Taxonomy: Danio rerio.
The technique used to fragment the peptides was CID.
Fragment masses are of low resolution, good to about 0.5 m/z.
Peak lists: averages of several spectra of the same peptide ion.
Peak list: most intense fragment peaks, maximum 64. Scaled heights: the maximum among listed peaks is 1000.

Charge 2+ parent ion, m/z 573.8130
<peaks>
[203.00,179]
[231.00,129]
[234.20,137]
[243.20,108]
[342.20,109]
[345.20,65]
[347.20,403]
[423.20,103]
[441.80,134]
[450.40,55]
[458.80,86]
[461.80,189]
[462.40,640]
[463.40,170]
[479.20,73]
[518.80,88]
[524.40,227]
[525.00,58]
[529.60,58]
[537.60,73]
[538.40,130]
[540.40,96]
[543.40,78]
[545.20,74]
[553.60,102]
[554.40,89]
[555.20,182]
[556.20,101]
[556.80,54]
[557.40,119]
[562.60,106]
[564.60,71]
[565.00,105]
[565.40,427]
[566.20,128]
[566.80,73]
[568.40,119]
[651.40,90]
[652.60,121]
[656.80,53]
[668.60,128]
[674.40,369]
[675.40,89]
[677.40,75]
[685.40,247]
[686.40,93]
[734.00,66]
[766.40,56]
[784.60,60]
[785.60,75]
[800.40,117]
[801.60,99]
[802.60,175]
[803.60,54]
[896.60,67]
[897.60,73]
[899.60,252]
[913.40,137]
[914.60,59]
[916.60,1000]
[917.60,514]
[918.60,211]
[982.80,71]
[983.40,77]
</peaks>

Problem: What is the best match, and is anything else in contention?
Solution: VMNQVLDISK - almost certain, 99%

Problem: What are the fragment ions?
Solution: y2 (234.20), y3 (347.20), y4 (462.40), y6 (674.40), y7 (802.60), y8 (916.60), y8^2 (458.80), y9^2 (524.40), b2 (231.00), b3 (345.20), b6 (685.40), b7 (800.40), b8 (913.40), y5-H2O (557.40), y7-H2O (784.60), y7-NH3 (785.60), b5-NH3 (555.20), b8-NH3 (896.60), b9-NH3 (983.40), a2 (203.00), prec-H2O^2 (565.00), y4 isotope (463.40), y6 isotope (675.40), b6 isotope (686.40), y7 isotope (803.60), b8 isotope (914.60), y8 isotope (917.60)

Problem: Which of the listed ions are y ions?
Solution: y2, y3, y4, y6, y7, y8 and y9.